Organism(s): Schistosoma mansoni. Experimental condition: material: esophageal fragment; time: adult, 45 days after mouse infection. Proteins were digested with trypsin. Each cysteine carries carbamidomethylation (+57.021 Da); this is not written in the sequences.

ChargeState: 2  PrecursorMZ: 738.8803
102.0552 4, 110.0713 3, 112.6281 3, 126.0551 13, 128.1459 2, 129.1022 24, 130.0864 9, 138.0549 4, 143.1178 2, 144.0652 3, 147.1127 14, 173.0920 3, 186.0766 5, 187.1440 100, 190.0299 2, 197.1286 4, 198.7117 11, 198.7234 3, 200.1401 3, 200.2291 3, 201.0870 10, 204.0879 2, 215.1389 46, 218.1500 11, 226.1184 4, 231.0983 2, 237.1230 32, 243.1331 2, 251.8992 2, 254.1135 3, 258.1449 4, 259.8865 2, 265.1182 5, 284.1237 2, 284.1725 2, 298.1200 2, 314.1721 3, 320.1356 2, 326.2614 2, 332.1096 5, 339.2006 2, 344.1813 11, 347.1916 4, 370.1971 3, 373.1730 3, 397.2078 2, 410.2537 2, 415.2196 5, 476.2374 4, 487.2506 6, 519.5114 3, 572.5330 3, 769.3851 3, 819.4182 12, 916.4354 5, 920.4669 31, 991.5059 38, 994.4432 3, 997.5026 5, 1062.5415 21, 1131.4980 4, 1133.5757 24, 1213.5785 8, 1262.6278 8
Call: TLEAAATTNKEEAK
Confidence: near certain
Modifications: none
Monoisotopic mass: 1475.7468 Da
Mass error: -0.5 ppm
Backbone bonds with an ion: 10 of 13
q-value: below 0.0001
Neutral mass: 1475.746 Da
Assigned peaks: 102.0552: imm. E | 129.1022: y1-H2O | 130.0864: y1-NH3 | 147.1127: y1 | 173.0920: int AT | 187.1440: a2 | 197.1286: b2-H2O | 200.1401: y2-H2O | 201.0870: int EA | 215.1389: b2 | 218.1500: y2 | 243.1331: int LE | 258.1449: int KE | 314.1721: int LEA | 344.1813: b3 | 347.1916: y3 | 397.2078: b4-H2O | 415.2196: b4 | 476.2374: y4 | 487.2506: y9-H2O²⁺ | 819.4182: y7 | 920.4669: y8 | 991.5059: y9 | 1062.5415: y10 | 1133.5757: y11 | 1262.6278: y12
Likely also present: TYESLDREHAEK (2+, m/z 739.35): 265.1182: b2 | 994.4432: b8 | 997.5026: y8 | 1131.4980: b9 | 1213.5785: y10